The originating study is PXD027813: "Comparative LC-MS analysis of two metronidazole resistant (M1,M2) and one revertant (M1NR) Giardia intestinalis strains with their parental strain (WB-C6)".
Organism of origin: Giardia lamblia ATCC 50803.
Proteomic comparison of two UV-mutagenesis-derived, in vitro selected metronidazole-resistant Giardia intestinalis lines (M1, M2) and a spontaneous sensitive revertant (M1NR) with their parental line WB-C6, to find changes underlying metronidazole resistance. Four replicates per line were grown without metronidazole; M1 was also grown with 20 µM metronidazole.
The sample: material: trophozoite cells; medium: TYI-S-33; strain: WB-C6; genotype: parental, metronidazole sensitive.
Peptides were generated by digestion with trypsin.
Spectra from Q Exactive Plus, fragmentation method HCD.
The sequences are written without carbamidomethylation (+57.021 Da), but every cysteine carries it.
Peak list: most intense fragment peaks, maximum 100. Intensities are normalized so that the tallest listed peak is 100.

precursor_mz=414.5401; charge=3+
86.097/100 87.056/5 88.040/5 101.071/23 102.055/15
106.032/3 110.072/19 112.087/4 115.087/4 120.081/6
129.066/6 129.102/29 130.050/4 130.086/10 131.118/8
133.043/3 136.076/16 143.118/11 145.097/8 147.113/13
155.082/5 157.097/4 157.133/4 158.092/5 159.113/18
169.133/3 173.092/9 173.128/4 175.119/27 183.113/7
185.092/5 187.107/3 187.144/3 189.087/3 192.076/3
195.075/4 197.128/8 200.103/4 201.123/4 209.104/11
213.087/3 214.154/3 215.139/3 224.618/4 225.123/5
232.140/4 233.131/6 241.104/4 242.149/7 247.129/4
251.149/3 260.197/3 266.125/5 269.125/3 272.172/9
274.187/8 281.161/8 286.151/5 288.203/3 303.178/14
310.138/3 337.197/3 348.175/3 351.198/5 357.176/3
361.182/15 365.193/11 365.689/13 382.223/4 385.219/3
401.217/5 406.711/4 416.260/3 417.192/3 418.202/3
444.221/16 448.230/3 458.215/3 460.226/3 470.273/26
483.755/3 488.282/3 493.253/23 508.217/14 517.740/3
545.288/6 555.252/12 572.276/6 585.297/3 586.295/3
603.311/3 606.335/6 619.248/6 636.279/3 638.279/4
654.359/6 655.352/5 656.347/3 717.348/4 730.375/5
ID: AHGVQLQM[Oxidation]GER (0.99)
Formula: C50H84N18O17S
Share of listed intensity explained: 41%
Backbone bonds with an ion: 8 of 10
Species: Giardia intestinalis
Order taken from the database: A1-H2, G9-E10
Assignments:
- y1, 175.12
- y3, 361.18
- y4, 508.22
- y5, 636.28
- b2, 209.10
- b3, 266.13
- b4, 365.19
- b5, 493.25
- b5^2, 247.13
- b6, 606.34
- y1-NH3, 158.09
- y2-H2O, 286.15
- y4-CH4SO, 444.22
- y5-CH4SO, 572.28
- y5-NH3, 619.25
- a4, 337.20
- immonium L/I, 86.10
- immonium Q, 101.07
- immonium E, 102.06
- immonium H, 110.07
- immonium R-NH3, 112.09